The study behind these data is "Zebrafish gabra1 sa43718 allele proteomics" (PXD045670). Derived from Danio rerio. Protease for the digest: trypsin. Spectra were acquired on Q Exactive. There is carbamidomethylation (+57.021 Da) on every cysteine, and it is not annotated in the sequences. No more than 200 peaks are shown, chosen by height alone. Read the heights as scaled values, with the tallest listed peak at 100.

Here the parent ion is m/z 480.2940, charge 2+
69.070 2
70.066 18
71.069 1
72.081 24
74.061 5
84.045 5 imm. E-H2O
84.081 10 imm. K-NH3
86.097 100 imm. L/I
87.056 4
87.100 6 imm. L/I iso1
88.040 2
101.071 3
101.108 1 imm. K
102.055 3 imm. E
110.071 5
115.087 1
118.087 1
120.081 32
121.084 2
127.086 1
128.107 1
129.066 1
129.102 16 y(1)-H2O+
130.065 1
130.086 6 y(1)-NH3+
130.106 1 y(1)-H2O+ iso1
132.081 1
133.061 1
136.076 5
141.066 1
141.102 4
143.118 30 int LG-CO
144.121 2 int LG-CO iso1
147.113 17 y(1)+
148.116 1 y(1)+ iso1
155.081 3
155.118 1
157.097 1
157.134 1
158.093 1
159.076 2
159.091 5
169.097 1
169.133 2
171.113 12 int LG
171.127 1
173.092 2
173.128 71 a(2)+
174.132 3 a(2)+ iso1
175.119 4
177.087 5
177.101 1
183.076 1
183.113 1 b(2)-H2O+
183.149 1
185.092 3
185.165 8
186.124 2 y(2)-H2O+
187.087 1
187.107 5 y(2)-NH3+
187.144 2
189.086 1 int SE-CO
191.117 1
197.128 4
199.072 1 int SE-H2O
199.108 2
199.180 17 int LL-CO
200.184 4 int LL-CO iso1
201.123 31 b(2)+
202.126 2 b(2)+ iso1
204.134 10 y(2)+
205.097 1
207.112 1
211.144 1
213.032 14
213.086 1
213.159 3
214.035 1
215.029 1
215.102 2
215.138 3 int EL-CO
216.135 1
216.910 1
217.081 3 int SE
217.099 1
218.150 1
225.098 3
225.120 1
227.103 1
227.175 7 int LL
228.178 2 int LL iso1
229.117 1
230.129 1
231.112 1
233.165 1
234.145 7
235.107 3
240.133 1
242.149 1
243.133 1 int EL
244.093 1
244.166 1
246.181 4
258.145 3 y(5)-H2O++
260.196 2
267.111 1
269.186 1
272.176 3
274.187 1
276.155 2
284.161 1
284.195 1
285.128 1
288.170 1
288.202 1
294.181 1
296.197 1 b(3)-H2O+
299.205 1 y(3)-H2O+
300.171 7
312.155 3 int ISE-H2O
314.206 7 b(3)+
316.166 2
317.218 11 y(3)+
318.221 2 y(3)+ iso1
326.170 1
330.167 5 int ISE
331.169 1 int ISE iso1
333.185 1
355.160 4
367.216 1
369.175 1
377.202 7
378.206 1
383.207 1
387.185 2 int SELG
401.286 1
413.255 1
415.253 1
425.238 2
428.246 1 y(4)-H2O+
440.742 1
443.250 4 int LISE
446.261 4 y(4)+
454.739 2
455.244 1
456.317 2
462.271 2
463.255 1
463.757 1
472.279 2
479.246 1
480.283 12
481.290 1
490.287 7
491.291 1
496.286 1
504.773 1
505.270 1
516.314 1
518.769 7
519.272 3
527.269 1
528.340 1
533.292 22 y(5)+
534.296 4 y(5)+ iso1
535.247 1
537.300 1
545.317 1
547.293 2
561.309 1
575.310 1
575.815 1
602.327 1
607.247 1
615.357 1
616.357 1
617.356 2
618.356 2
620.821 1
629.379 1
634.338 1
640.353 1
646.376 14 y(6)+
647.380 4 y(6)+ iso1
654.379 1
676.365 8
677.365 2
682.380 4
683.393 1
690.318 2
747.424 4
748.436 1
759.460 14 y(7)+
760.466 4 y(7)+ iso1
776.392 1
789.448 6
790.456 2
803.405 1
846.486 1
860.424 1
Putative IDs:
1) SLLISELGK - confident
Modified residues: none
Chemical formula: C43H78N10O14
Mass error: +3.7 ppm
Matched intensity: 57%
Taxon: Danio rerio
Precursor neutral mass: 958.573 Da
Residues whose order the peaks leave open: S1-L2